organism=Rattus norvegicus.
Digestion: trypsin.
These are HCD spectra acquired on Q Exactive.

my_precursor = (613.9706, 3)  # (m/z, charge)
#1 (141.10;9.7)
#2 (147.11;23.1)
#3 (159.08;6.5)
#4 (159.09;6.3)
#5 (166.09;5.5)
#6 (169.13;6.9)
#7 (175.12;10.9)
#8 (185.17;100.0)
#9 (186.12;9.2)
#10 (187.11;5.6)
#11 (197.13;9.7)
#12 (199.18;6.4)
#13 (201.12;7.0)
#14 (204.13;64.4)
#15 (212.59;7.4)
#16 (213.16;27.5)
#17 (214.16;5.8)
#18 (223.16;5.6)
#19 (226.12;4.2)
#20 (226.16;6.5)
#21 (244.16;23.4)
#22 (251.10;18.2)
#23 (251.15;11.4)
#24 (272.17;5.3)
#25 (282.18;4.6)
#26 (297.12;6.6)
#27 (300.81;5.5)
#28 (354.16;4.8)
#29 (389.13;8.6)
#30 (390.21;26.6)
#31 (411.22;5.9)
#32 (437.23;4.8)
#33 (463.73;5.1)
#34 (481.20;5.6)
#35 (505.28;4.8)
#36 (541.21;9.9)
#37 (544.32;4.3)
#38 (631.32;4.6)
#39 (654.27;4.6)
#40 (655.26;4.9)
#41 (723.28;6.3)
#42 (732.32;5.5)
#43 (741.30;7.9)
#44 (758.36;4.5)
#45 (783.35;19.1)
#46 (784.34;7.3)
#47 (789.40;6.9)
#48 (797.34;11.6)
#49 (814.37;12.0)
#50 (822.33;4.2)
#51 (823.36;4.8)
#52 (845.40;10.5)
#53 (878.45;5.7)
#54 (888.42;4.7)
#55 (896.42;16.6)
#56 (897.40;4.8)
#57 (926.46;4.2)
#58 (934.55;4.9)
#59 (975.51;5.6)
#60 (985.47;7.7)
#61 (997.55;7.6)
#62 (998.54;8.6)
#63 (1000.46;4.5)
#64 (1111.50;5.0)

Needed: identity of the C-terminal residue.
It is lysine (K).

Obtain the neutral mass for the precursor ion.
That works out to 1838.890 Da: (m/z − 1.00728) × 3.

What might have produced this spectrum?
VLSADDKTNIKNC(+47.98)WGK (90%)

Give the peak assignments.
147.11 (y1) | 204.13 (y2) | 390.21 (y3) | 541.21 (y4) | 655.26 (y5) | 783.35 (y6) | 814.37 (y14^2) | 213.16 (b2) | 186.12 (y2-18) | 187.11 (y2-17) | 282.18 (b3-18) | 926.46 (b9-18) | 463.73 (b9-18^2) | 185.17 (a2) | 159.08 (int(SA)) | 201.12 (int(LS)) | 389.13 (int(SADD)) | 159.09 (immonium W)